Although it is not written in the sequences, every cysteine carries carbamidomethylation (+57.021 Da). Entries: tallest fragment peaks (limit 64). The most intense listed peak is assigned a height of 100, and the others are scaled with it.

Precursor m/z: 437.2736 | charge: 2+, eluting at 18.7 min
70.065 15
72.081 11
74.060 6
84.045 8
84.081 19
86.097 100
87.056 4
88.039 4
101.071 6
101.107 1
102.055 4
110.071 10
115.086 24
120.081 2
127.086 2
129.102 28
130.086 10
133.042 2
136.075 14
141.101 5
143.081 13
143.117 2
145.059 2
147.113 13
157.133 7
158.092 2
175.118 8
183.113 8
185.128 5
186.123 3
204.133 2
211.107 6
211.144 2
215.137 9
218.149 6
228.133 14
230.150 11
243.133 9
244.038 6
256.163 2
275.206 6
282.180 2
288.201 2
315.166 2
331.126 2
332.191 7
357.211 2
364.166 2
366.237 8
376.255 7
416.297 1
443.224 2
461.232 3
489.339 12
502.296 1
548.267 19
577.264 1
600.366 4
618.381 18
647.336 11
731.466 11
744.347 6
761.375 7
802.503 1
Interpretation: AALEITKK (firm, 99%)
Elemental formula: C39H72N10O12 | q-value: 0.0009 | Protein match: Tim44-like domain-containing protein (MEDL_37127, A0A8S3SUG1) | Protein positions: 202-209 | Observed mass: 872.533 Da
What each peak is: 74.060 is T immonium, 84.045 is E-H2O immonium, 84.081 is K-NH3 immonium, 86.097 is L/I immonium, 101.107 is K immonium, 102.055 is E immonium, 115.086 is a2, 129.102 is y1-H2O, 130.086 is y1-NH3, 143.081 is b2, 147.113 is y1, 157.133 is internal AL-CO, 185.128 is internal AL, 215.137 is internal IT, 230.150 is internal TK, 243.133 is internal LE, 256.163 is b3, 275.206 is y2, 366.237 is y6^2, 376.255 is y3, 489.339 is y4, 600.366 is y5-H2O, 618.381 is y5, 731.466 is y6, 802.503 is y7

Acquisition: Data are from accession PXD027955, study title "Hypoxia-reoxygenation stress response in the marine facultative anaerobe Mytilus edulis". Source species: Mytilus edulis. Conditions of this sample: material: digestive gland mitochondria; extract: phosphoprotein enrichment; treatment: hypoxia-reoxygenation (10 min anoxia, 15 min reoxygenation). The peptides come from proteins digested with trypsin. Instrument of acquisition: Q Exactive.